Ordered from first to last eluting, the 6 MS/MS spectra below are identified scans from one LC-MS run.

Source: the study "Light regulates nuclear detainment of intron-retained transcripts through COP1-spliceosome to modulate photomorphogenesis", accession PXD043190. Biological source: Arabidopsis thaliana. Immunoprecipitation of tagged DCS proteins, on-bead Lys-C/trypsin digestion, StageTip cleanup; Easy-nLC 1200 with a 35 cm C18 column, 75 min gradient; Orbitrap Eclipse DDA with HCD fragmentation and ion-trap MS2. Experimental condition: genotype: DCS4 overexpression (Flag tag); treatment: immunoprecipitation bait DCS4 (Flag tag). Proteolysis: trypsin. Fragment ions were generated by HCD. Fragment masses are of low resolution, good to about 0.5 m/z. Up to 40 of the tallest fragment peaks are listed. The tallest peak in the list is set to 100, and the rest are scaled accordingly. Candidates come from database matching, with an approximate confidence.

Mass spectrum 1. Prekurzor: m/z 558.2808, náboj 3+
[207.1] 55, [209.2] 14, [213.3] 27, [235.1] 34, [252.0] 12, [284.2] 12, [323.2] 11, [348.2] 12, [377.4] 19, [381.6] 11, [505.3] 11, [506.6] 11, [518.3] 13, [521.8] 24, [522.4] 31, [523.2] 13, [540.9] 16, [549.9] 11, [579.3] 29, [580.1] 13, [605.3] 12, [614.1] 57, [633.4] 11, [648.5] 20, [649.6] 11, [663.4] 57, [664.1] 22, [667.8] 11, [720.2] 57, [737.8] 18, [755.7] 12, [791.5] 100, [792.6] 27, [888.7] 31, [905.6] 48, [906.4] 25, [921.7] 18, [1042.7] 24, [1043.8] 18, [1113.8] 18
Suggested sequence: YAIVIAHNPDSDTTR
How sure: 99%
Elemental formula: C72H113N21O25 | Precursor error: -0.6 ppm | Intensity explained: 65%
Fragment annotation: a2 at 207.1; b2 at 235.1; b3 at 348.2; y3 at 377.4; y9^2+ at 521.8; y5 at 579.3; y5 isotope at 580.1; y11^2+ at 614.1; y12^2+ at 663.4; y13^2+ at 720.2; y14^2+ at 755.7; y7 at 791.5; y7 isotope at 792.6; y8 at 905.6; y8 isotope at 906.4; y9 at 1042.7; y9 isotope at 1043.8; y10 at 1113.8

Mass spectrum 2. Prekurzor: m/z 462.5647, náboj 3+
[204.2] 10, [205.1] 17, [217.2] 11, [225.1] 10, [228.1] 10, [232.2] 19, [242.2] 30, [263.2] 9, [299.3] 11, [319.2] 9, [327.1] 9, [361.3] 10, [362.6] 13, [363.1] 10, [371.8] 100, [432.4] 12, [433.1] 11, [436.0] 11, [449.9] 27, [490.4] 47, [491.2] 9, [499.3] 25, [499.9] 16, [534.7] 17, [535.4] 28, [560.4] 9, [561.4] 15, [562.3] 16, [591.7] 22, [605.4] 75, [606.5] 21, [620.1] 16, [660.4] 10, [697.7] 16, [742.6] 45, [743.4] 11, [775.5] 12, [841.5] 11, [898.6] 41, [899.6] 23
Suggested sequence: FGLAVGVHN[Deamidated]EEGR
How sure: 95%
Elemental formula: C60H92N18O20 | Precursor error: -0.9 ppm | Intensity explained: 60%
Fragment annotation: b2 at 205.1; y2 at 232.2; y3 at 361.3; y6^2+ at 371.8; y8^2+ at 449.9; y4 at 490.4; y4 isotope at 491.2; y9^2+ at 499.3; y11^2+ at 591.7; y5 at 605.4; y12^2+ at 620.1; y6 at 742.6; y6 isotope at 743.4; y7 at 841.5; y8 at 898.6; y8 isotope at 899.6

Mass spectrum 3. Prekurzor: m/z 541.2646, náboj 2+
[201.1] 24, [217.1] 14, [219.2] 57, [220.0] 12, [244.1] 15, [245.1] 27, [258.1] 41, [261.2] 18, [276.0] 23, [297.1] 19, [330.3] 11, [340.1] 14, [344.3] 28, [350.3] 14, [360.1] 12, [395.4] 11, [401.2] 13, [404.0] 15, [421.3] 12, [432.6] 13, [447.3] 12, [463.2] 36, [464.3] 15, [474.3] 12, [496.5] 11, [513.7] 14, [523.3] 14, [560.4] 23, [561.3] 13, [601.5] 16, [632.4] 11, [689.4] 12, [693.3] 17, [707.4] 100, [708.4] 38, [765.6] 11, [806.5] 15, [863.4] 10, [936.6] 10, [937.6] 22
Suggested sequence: IM[Oxidation]SDPFVGSL
How sure: 99%
Elemental formula: C48H76N10O16S | Precursor error: -1.4 ppm | Intensity explained: 42%
Fragment annotation: y2 at 219.2; b2 at 261.2; b3-H2O at 330.3; b4 at 463.2; b4 isotope at 464.3; b5 at 560.4; b6-H2O at 689.4; b6 at 707.4; b6 isotope at 708.4; b7 at 806.5; b8 at 863.4

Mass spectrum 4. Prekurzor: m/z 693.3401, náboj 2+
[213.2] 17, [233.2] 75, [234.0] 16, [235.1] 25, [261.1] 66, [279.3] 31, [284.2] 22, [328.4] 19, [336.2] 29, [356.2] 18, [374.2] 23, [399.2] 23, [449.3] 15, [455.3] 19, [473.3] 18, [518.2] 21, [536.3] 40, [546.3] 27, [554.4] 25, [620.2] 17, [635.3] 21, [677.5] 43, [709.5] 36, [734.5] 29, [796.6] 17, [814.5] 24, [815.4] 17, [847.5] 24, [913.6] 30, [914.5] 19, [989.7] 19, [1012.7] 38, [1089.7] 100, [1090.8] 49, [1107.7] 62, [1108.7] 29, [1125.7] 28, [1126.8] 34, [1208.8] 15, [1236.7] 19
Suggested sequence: EMIVVHPDADFL
How sure: 99%
Elemental formula: C63H96N14O19S | Precursor error: -2.9 ppm | Intensity explained: 61%
Fragment annotation: a2 at 233.2; b2 at 261.1; y2 at 279.3; b3-H2O at 356.2; b3 at 374.2; b4-H2O at 455.3; b4 at 473.3; y6 at 677.5; b6 at 709.5; y7 at 814.5; y8 at 913.6; y8 isotope at 914.5; y9 at 1012.7; b10-H2O at 1089.7; b10-H2O isotope at 1090.8; b10 at 1107.7; b10 isotope at 1108.7; y10 at 1125.7; b11-H2O at 1236.7

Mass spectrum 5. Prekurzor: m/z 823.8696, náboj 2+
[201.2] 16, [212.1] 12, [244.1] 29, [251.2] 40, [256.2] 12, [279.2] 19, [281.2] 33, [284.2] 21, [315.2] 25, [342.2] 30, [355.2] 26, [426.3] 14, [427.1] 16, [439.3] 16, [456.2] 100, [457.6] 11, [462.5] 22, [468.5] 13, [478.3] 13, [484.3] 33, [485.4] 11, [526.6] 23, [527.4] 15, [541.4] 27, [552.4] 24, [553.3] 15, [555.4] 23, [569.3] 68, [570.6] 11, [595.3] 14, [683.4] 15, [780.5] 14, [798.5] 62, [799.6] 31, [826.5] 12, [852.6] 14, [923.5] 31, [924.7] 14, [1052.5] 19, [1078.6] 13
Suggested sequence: NPEDIPWAEAGADYV
How sure: 99%
Elemental formula: C74H103N17O26 | Precursor error: -0.8 ppm | Intensity explained: 39%
Fragment annotation: b2 at 212.1; y2 at 281.2; b4-NH3 at 439.3; b4 at 456.2; a5 at 541.4; b5-NH3 at 552.4; b5 at 569.3; y6 at 595.3; b7 at 852.6; b8 at 923.5; b9 at 1052.5; y10 at 1078.6

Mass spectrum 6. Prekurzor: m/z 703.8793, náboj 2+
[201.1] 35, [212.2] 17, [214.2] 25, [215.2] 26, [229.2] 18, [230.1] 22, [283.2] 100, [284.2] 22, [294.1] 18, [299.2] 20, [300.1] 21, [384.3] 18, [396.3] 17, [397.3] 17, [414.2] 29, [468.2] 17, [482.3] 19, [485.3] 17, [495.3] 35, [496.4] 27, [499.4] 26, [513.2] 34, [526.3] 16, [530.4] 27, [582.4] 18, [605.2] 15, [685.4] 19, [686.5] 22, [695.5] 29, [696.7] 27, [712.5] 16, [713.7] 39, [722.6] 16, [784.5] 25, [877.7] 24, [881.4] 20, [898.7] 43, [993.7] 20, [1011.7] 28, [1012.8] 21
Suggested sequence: EAVNVSLANLLTY
How sure: 99%
Elemental formula: C63H103N15O21 | Precursor error: -0.9 ppm | Intensity explained: 50%
Fragment annotation: b2 at 201.1; y2 at 283.2; b3 at 300.1; y3 or b4-H2O at 396.3; b4 at 414.2; a5 at 485.3; b5-H2O at 495.3; b5 at 513.2; b6-H2O at 582.4; b7 at 713.7; b8 at 784.5; b9-NH3 at 881.4; b9 at 898.7; y9 or b10-H2O at 993.7; b10 at 1011.7; b10 isotope at 1012.8